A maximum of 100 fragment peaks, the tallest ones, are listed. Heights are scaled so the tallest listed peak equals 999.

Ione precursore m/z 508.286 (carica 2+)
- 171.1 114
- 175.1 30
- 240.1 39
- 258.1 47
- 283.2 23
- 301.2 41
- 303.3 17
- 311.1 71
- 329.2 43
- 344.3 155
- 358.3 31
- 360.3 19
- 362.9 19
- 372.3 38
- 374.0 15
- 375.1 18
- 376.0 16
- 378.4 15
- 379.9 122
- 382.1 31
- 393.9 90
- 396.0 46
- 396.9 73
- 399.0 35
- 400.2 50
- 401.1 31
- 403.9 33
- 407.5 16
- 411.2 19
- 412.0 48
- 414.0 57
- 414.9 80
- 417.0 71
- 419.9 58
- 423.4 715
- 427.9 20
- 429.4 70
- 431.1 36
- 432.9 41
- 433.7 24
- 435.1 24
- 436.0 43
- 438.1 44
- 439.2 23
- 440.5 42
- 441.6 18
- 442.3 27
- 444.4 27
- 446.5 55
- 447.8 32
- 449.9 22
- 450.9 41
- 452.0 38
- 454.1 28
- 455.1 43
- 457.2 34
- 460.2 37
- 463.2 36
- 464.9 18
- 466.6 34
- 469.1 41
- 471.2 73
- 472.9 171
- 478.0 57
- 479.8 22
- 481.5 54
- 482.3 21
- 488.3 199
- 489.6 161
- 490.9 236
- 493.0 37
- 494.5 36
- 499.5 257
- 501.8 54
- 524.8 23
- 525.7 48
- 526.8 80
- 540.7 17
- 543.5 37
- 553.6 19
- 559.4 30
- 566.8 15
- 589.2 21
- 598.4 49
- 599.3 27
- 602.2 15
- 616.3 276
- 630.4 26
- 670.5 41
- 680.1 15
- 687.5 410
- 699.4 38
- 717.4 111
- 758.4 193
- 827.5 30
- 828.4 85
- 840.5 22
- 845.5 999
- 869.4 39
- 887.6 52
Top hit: AVSAAQANRK
Certainty: high
Mods: none
Monoisotopic mass: 1014.5570 Da
Matched intensity: 55%
Cleavages seen: 8 of 9
Residues the ladder does not order: A7-N8
Fragment annotation: 171.1 is b2, 240.1 is b3-18, 258.1 is b3, 301.2 is a4, 303.3 is y2, 329.2 is b4, 344.3 is y6(2+), 379.9 is y7(2+), 423.4 is y8(2+), 471.2 is y4-17, 472.9 is y9(2+), 488.3 is y4, 499.5 is parent-18(2+), 616.3 is y5, 687.5 is y6, 758.4 is y7, 827.5 is y8-18, 828.4 is y8-17, 845.5 is y8, 869.4 is b9

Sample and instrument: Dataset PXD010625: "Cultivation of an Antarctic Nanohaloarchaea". Experimental condition: run type: fraction series; organism: Candidatus Nanohaloarchaeum antarcticus with Halorubrum lacusprofundi (enrichment co-culture); material: cells (whole cell protein extract); extract: SDS-PAGE gel slice, in-gel trypsin digest; fraction: gel slice below 52 kDa. enzyme=trypsin. Which instrument? Orbitrap Fusion Lumos. Low-resolution MS/MS; allow 0.5 m/z on fragment masses.